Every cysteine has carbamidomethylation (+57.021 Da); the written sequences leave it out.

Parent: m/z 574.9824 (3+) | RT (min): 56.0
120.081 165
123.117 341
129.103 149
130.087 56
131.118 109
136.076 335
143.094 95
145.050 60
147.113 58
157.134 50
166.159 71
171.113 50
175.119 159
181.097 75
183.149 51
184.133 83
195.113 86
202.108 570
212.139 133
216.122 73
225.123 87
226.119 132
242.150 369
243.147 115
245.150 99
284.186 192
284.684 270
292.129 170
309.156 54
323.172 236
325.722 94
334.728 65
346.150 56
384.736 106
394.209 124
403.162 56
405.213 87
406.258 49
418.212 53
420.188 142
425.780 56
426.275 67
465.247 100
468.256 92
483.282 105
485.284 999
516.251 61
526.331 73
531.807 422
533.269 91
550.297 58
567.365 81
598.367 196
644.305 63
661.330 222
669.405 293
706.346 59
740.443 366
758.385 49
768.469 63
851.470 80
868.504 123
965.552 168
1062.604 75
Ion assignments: y1 (175.119), y4 (485.284), y4²⁺ (243.147), y5 (598.367), y6 (669.405), y7 (740.443), y8 (868.504), y9 (965.552), y9²⁺ (483.282), y10 (1062.604), y10²⁺ (531.807), b2 (242.150), b3 (405.213), b4 (533.269), b5 (661.330), b6 (758.385), y4-NH3 (468.256), y8-NH3 (851.470), b2-NH3 (225.123), b4-NH3 (516.251), b5-NH3 (644.305), int PP (195.113), int QP (226.119), int QY (292.129), int QPP (323.172), int PPQA (394.209), int QYQ (420.188), int PPQAA (465.247), imm. Y (136.076)
Interpretation: LQYQQPPQAAIPNVR (confident)
Formula: C77H123N23O22
Precursor error: +2.4 ppm
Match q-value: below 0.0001
From protein: RRM domain-containing protein (Esi_0370_0009, D8LLT1)
Protein positions: 271-285
Order taken from the database: L1-Q2, P12-V14

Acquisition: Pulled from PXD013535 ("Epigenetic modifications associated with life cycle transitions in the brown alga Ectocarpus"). Derived from Ectocarpus siliculosus. Sample details: strain: Ec32; material: histones from isolated nuclei; extract: acid-extracted histones, SDS-PAGE gel band, protease digest. The protease here was trypsin. Acquired on Q Exactive HF-X with HCD.